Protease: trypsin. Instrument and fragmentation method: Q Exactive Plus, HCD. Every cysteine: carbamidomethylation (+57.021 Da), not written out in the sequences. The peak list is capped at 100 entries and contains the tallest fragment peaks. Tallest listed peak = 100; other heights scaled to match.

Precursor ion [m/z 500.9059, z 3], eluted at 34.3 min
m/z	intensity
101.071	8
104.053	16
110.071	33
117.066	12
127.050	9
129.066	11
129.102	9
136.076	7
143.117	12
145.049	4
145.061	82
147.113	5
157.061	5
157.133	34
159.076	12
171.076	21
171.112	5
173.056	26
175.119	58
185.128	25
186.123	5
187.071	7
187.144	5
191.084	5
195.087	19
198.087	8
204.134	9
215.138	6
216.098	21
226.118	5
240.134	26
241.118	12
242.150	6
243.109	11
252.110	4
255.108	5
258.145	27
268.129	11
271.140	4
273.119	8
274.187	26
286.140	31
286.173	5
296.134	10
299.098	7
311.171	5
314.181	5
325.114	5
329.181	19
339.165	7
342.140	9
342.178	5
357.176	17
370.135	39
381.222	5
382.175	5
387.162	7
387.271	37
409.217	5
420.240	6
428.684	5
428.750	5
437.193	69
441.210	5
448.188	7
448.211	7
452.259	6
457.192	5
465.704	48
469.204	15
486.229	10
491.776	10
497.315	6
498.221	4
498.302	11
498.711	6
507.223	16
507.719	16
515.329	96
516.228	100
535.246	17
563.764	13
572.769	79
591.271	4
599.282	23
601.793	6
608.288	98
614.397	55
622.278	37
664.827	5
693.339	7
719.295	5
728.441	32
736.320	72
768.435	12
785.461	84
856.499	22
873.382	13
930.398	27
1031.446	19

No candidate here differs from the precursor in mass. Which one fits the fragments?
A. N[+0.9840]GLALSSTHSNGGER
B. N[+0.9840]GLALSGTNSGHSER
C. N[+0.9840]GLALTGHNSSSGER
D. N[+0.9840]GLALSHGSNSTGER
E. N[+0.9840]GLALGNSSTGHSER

C, that is, N[+0.9840]GLALTGHNSSSGER. b and y ions matched in the spectrum: 11 for A, 11 for B, 20 for C, 11 for D and 11 for E.

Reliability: 98%
Annotated peaks: 110.07 immonium H | 143.12 int GL-CO | 145.06 a2 | 157.13 int LA-CO | 159.08 int TG | 171.11 int GL | 173.06 b2 | 175.12 y1 | 185.13 int LA | 187.07 int GE | 187.14 int LT-CO | 195.09 int GH | 215.14 int LT | 216.10 y4-NH3++ | 242.15 int GLA | 252.11 int HN | 258.15 a3 | 268.13 y5++ | 286.14 b3 | 286.17 int ALT | 296.13 int TGH | 329.18 a4 | 339.17 b4-H2O | 357.18 b4 | 409.22 int LTGH | 428.68 y8-NH3++ | 437.19 y8++ | 448.21 y4 | 457.19 y9-NH3++ | 465.70 y9++ | 507.22 y10-H2O++ | 507.72 y10-NH3++ | 516.23 y10++ | 535.25 y5 | 563.76 y11-H2O++ | 572.77 y11++ | 599.28 b13++ | 608.29 y12++ | 622.28 y6 | 664.83 y13++ | 693.34 y14++ | 719.30 y7-NH3 | 736.32 y7 | 873.38 y8 | 930.40 y9 | 1031.45 y10